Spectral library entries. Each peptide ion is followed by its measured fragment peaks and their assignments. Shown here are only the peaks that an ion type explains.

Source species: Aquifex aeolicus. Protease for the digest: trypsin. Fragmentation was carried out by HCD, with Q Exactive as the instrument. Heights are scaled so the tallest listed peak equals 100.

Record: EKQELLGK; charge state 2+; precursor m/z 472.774
186.124 19 y2-H2O
187.107 10 y2-NH3
204.135 87 y2
227.176 29 LL internal
240.134 74 b2-H2O
317.218 40 y3
371.195 15 QEL internal
408.253 23 y7²⁺
430.300 14 y4
463.770 100 p-H2O²⁺
559.340 23 y5
610.315 13 b5-H2O
669.398 17 y6-H2O
670.379 38 y6-NH3
687.405 60 y6
Confidence: secure, 99%

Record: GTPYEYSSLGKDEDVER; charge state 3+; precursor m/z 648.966
159.076 22 b2
175.119 25 y1
390.164 31 PYE internal
403.230 19 y3
474.229 19 y8²⁺
596.277 95 y15³⁺
617.796 24 y11²⁺
647.296 21 y5
699.332 27 y12²⁺
762.320 45 y6
763.852 79 y13²⁺
845.383 100 y14²⁺
893.912 30 y15²⁺
894.416 52 y15²⁺ 13C
947.444 47 y8
1060.527 22 y9
1234.585 16 y11
1397.655 15 y12
Confidence: secure, 99%